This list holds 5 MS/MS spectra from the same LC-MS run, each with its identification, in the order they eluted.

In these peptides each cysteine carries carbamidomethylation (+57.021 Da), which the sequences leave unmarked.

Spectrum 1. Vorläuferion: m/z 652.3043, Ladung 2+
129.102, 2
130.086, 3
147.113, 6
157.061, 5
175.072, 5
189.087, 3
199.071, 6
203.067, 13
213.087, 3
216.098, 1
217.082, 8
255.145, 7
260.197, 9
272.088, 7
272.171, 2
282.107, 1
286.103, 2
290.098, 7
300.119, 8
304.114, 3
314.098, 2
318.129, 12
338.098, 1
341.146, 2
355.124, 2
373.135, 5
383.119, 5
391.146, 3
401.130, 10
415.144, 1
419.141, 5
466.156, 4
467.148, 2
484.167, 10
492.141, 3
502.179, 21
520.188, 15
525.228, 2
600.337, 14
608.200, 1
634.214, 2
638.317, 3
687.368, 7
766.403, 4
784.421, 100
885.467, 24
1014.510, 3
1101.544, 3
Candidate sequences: {"SDSQ[+0.9840]TPSPNEIK": 0.99}
Peak identities:
y(1)-H2O+	129.10
y(1)-NH3+	130.09
y(1)+	147.11
a(2)+	175.07
int SQ[+0.9840]-CO	189.09
int SQ[+0.9840]-H2O	199.07
b(2)+	203.07
int SQ[+0.9840]	217.08
y(2)+	260.20
b(3)-H2O+	272.09
b(3)+	290.10
int SQ[+0.9840]T-H2O	300.12
int SQ[+0.9840]T	318.13
int PNE	341.15
a(4)+	391.15
b(4)-H2O+	401.13
b(4)+	419.14
b(5)-H2O+	502.18
b(5)+	520.19
int PSPNE	525.23
y(5)+	600.34
int PSPNEI	638.32
y(6)+	687.37
y(7)-H2O+	766.40
y(7)+	784.42
y(8)+	885.47
y(9)+	1014.51
y(10)+	1101.54

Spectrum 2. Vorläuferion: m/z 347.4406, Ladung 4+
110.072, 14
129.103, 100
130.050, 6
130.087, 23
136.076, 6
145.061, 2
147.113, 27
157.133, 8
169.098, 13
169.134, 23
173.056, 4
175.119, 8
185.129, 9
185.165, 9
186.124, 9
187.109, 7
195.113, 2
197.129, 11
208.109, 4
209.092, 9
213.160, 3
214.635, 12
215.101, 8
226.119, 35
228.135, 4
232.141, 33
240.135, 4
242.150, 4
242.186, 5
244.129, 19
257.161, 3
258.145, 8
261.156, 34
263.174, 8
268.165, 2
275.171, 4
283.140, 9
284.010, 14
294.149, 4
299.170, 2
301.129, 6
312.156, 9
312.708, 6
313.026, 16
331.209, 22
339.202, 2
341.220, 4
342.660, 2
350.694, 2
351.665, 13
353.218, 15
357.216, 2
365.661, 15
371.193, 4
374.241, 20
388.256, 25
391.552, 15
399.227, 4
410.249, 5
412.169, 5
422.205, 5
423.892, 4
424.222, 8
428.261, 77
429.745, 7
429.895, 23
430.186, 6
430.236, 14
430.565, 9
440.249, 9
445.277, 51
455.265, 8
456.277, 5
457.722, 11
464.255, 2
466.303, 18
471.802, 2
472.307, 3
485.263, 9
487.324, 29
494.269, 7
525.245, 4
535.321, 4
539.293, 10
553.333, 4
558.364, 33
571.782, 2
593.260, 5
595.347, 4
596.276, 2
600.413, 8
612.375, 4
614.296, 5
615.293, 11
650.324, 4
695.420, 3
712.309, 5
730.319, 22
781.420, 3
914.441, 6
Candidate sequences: {"VDGKEYHLAINK": 0.99}
Peak identities:
imm. H	110.07
y(1)-H2O+	129.10
y(1)-NH3+	130.09
imm. Y	136.08
y(1)+	147.11
a(2)+	187.11
b(2)+	215.10
a(3)+	244.13
y(2)+	261.16
int AIN	299.17
y(3)-NH3+	357.22
y(3)+	374.24
y(10)+++	391.55
y(7)++	429.75
y(11)+++	429.90
y(4)+	445.28
y(8)-H2O++	485.26
y(8)++	494.27
y(5)+	558.36
y(6)+	695.42

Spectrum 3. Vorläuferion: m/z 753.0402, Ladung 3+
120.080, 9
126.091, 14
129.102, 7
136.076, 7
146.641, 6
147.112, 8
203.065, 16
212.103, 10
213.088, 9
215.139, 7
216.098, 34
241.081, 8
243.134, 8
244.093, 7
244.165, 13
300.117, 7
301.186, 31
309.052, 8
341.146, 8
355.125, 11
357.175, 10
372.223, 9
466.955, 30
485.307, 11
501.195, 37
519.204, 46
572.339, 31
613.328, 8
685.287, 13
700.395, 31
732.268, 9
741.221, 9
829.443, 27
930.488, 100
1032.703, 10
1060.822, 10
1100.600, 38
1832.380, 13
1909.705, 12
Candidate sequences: {"SDSQTPSPNEIK[+43.0058]TEQSLAGPK": 0.95}
Peak identities:
y(1)-H2O+	129.10
y(1)+	147.11
b(2)+	203.07
int PN	212.10
int EI-CO	215.14
int SQ	216.10
int EI	243.13
int NE	244.09
y(2)+	244.17
y(3)+	301.19
int PNE	341.15
int NEI	357.18
y(4)+	372.22
y(5)+	485.31
b(5)-H2O+	501.20
b(5)+	519.20
y(6)+	572.34
y(7)+	700.40
y(8)+	829.44
y(9)+	930.49

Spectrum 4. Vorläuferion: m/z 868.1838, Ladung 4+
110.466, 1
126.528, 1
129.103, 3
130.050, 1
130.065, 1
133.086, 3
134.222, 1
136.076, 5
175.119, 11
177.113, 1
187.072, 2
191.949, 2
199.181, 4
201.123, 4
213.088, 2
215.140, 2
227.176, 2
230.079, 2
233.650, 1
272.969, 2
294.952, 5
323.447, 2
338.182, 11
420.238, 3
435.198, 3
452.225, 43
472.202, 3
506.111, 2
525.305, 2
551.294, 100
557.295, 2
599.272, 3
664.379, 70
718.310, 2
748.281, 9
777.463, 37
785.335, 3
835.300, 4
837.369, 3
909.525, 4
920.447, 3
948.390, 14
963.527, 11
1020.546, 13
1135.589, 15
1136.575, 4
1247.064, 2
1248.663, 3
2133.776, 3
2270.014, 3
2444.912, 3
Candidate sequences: {"ISPDGEEGYPGELKVWVTYTLDGGELIVNYR": 0.90}
Peak identities:
imm. Y	136.08
y(1)+	175.12
int GE	187.07
int LI-CO	199.18
b(2)+	201.12
int PD	213.09
int TL	215.14
int LI	227.18
int DGG	230.08
y(2)+	338.18
y(3)-NH3+	435.20
y(3)+	452.23
int PGELK	525.31
y(4)+	551.29
b(6)+	599.27
y(5)+	664.38
y(6)+	777.46
b(8)+	785.34
b(17)-NH3++	920.45
b(9)+	948.39
y(8)+	963.53
y(9)+	1020.55
y(10)+	1135.59
y(11)+	1248.66

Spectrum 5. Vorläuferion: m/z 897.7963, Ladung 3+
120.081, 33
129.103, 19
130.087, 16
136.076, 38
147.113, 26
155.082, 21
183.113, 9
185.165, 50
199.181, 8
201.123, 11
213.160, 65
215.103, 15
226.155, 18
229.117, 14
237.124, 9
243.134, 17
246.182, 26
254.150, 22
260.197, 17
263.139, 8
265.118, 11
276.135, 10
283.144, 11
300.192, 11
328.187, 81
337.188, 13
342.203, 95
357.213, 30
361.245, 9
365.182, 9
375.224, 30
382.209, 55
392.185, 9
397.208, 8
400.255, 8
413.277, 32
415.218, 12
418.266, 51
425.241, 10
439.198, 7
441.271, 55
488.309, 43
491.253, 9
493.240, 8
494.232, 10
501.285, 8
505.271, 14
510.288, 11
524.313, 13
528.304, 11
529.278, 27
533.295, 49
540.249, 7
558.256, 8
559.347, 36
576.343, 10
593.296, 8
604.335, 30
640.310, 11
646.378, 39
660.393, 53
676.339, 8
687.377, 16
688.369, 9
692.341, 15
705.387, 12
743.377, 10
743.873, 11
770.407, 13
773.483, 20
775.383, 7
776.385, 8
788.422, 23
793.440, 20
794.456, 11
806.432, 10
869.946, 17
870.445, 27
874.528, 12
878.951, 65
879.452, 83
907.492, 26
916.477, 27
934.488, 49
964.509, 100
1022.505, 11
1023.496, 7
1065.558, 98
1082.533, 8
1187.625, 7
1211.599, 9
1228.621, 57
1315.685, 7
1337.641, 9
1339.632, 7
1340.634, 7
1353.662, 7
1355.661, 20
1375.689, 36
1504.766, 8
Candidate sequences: {"VLEVYTTQPGVQFYTGNFLDGTLK picked at isotope +1": 0.90}
Peak identities:
imm. F	120.08
y(1)-H2O+	129.10
y(1)-NH3+	130.09
imm. Y	136.08
y(1)+	147.11
int PG	155.08
a(2)+	185.17
y(4)-NH3++	201.12
b(2)+	213.16
int EV	229.12
int YT-CO	237.12
int LE	243.13
int PGV	254.15
y(2)+	260.20
int VY	263.14
int YT	265.12
int QF	276.14
b(3)+	342.20
y(3)+	361.25
int QPGV	382.21
int EVY	392.19
y(4)-H2O+	400.26
a(4)+	413.28
y(4)+	418.27
int QFY	439.20
b(4)+	441.27
int PGVQF	529.28
y(5)+	533.30
int QFYT	540.25
a(5)+	576.34
b(5)+	604.34
y(6)+	646.38
b(6)-H2O+	687.38
int PGVQFY	692.34
b(6)+	705.39
y(13)-H2O++	743.38
y(13)-H2O++ isotope	743.87
b(7)-H2O+	788.42
y(7)+	793.44
b(7)+	806.43
y(16)-H2O++	869.95
y(16)-H2O++ isotope	870.45
y(16)++	878.95
y(16)++ isotope	879.45
y(8)+	907.49
b(8)-H2O+	916.48
b(8)+	934.49
y(9)+	964.51
y(10)+	1065.56
b(11)+	1187.63
y(11)-NH3+	1211.60
y(11)+	1228.62
b(12)+	1315.69
y(12)+	1375.69

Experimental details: The sample material stems from Homo sapiens. The peptides come from proteins digested with trypsin. Tandem mass spectra were obtained by HCD.